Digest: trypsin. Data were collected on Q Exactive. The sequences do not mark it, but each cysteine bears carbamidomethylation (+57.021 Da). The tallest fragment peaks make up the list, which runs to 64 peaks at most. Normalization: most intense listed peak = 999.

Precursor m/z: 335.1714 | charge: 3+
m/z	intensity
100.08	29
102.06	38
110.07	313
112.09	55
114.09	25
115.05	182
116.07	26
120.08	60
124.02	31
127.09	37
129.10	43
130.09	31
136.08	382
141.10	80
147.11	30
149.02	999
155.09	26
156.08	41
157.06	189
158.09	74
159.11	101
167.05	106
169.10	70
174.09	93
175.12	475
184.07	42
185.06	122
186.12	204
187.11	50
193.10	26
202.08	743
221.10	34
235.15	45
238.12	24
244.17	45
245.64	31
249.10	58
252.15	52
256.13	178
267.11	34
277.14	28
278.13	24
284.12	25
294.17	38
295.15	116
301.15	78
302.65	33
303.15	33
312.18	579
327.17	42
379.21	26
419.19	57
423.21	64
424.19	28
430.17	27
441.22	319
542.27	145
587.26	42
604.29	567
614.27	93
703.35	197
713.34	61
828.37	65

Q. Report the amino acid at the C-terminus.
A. Arginine, symbol R.

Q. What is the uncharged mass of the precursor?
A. The m/z less the proton mass (1.00728), all multiplied by 3, is 1002.492 Da.

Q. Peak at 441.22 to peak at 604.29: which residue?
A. The gap comes to 163.07. The residue that fits is tyrosine (Y), residue mass 163.06.

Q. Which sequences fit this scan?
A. VSNVYEHR
Confidence in the match: 99%

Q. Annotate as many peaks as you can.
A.
175.12: y1 +R
312.18: y2 +H
441.22: y3 +E
604.29: y4 +Y
302.65: y4 2+
703.35: y5 +V
187.11: b2 +VS
301.15: b3 +N
158.09: y1-NH3
294.17: y2-H2O
295.15: y2-NH3
423.21: y3-H2O
424.19: y3-NH3
587.26: y4-NH3
169.10: b2-H2O
284.12: b3-NH3
159.11: a2
174.09: SN-CO internal
184.07: SN-H2O internal
202.08: SN internal
249.10: EH-H2O internal
267.11: EH internal
430.17: YEH internal
102.06: immonium E
110.07: immonium H
112.09: immonium R-NH3
136.08: immonium Y

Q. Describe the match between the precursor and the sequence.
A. Calculation gives m/z 335.1700, hence an error of +4.1 ppm.

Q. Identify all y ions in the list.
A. y1, y2, y3, y4 and y5.

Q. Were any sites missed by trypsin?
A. No, none.